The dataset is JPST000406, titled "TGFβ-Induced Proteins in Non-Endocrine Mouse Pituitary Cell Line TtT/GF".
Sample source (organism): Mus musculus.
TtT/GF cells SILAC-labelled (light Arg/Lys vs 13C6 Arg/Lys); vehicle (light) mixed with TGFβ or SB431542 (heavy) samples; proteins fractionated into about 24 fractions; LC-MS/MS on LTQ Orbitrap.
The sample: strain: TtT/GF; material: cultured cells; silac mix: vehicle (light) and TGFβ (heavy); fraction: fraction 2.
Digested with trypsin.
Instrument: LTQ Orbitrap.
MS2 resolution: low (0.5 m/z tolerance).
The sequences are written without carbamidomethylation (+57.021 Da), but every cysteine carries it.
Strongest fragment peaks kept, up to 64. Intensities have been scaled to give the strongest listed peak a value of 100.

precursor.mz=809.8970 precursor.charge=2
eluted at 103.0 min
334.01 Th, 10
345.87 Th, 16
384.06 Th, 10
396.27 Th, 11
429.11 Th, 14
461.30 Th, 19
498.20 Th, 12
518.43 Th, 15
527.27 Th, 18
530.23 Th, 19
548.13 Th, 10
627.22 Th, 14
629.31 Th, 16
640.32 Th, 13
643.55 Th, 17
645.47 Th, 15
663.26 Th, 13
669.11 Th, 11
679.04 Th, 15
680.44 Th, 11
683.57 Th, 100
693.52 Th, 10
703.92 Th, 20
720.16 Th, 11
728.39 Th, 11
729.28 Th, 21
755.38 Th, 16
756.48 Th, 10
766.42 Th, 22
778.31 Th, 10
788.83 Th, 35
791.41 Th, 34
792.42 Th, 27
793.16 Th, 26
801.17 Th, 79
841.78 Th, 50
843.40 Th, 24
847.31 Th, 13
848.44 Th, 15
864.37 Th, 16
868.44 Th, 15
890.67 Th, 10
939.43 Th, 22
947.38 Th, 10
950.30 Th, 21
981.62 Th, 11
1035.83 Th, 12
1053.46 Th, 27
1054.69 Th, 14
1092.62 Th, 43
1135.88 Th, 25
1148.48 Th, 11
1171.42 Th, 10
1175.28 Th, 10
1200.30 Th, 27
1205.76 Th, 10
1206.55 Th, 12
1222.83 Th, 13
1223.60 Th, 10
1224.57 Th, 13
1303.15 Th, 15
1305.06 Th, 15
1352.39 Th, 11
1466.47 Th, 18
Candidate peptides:
1. GFDVFNALDLMENK[Label:13C(6)] [confident]
Modifications: a heavy SILAC label on K14
Formula: C66[13C]6H109N17O23S
Error: -0.6 ppm
Matched intensity: 29%
Observed mass: 1617.779 Da
Order taken from the database: G1-F5
Fragment assignments: y3 (396.27) | y4 (527.27) | b5-H2O (548.13) | y5 (640.32) | b6-NH3 (663.26) | b6 (680.44) | y6 (755.38) | parent-H2O(2+) (801.17) | b8-NH3 (847.31) | b8 (864.37) | y7 (868.44) | y8 (939.43) | y9 (1053.46) | b10 (1092.62) | b11-NH3 (1206.55) | b12 (1352.39) | b13 (1466.47)